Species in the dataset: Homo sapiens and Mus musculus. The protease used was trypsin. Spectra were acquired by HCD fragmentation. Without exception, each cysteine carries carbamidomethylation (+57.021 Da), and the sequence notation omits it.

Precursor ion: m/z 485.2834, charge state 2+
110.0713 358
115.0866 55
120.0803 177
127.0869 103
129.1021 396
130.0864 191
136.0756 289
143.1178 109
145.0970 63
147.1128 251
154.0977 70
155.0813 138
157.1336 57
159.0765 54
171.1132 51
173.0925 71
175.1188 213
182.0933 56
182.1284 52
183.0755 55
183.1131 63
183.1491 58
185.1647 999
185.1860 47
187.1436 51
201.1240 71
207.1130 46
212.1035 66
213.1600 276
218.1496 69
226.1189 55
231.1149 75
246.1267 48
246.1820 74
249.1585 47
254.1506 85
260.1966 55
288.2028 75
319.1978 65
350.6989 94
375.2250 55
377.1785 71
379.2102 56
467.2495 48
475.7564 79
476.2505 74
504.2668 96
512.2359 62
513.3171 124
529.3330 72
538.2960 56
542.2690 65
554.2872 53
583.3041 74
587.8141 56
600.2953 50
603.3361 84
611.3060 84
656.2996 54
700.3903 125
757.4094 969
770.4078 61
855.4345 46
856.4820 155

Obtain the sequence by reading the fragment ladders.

For the precursor at m/z 485.2834 in charge state 2+, the neutral mass is 968.552 Da.

The y ladder begins at 19.018 (water plus a proton) and is read from the C-terminus:
y1 147.1128: +128.0950 = K
y2 246.1820: +99.0692 = V
y3 375.2250: +129.0430 = E
y4 504.2668: +129.0418 = E
y5 603.3361: +99.0693 = V
y6 700.3903: +97.0542 = P
y7 757.4094: +57.0191 = G
y8 856.4820: +99.0726 = V
MH+ exceeds the last y ion by 113.08, corresponding to L/I

The spectrum matches LVGPVEEVK, whose calculated mass is 968.554 Da. The ladders do not distinguish L from I.

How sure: confident
Assigned peaks:
| m/z | ion |
|---|---|
| 185.1647 | a2 |
| 757.4094 | y7 |
| 129.1021 | y1-H2O |
| 213.1600 | b2 |
| 147.1128 | y1 |
| 130.0864 | y1-NH3 |
| 856.4820 | y8 |
| 155.0813 | int GP |
| 700.3903 | y6 |
| 127.0869 | int GP-CO |
| 504.2668 | y4 |
| 350.6989 | y6^2 |
| 254.1506 | int VGP |
| 603.3361 | y5 |
| 246.1820 | y2 |
| 379.2102 | y7^2 |
| 375.2250 | y3 |
| 554.2872 | int PVEEV |